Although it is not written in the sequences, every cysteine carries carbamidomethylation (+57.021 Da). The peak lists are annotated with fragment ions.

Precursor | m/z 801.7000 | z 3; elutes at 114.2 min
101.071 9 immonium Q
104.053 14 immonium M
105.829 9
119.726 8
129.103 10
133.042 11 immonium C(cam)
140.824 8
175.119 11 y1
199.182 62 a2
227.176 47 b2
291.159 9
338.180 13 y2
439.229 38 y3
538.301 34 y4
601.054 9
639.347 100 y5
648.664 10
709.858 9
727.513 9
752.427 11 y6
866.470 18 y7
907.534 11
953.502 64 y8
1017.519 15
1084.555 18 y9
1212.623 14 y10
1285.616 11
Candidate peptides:
1. LIEAEDNMNCQMSNITVTYR with an M+1 precursor [high, 85%]
2. anything else [very low, 15%]
Modified residues: only the fixed ones; Chemical formula: C98H160N28O36S3; Calculated monoisotopic mass: 2401.0712 Da; Share of listed intensity explained: 80%; Backbone bonds with an ion: 11 of 19; Source protein: Small nuclear ribonucleoprotein Sm D3 (SNRPD3, P62318); Location: 32-51; Neutral mass: 2402.078 Da (M+1 peak); Residues the ladder does not order: E3-C10

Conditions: Species: Homo sapiens. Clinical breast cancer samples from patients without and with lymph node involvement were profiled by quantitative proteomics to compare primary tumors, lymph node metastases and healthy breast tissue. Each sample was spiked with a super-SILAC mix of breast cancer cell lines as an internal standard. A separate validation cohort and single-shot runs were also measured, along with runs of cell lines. Proteins were proteolysed with trypsin. Fragmentation was done with HCD.